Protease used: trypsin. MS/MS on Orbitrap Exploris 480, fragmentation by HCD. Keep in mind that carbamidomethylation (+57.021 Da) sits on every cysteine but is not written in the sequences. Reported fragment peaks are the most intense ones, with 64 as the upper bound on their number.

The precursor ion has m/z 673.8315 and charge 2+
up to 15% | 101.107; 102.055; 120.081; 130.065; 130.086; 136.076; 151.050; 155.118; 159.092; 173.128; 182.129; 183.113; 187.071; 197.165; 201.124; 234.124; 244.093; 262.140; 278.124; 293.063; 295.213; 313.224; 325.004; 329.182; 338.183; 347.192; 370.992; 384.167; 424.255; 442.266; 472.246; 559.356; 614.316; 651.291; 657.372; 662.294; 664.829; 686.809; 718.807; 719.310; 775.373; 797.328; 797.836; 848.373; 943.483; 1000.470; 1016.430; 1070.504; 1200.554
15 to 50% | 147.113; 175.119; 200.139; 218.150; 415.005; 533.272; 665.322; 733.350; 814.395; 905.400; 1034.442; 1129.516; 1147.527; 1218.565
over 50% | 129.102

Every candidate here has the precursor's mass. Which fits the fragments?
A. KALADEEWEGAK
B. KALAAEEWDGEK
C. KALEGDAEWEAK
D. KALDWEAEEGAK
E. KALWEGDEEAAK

C (KALEGDAEWEAK). Per candidate, the matched b and y ions number 10 for A, 7 for B, 18 for C, 11 for D and 12 for E.

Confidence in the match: near certain, 99%
Annotated peaks:
y1: 147.113
y2: 218.150
y3: 347.192
y4: 533.272
y6: 733.350
y7: 848.373
y8: 905.400
y9: 1034.442
y10: 1147.527
y11: 1218.565
b2: 200.139
b3: 313.224
b4: 442.266
b6: 614.316
b8: 814.395
b9: 1000.470
b10: 1129.516
b11: 1200.554
y1-H2O: 129.102
y1-NH3: 130.086
y2-NH3: 201.124
y3-H2O: 329.182
y9-H2O: 1016.430
b2-H2O: 182.129
b2-NH3: 183.113
b3-H2O: 295.213
b4-H2O: 424.255
a1: 101.107
precursor-H2O 2+: 664.829
precursor-NH3 2+: 665.322
EG internal: 187.071
GDA internal: 244.093
imm. E: 102.055
imm. W: 159.092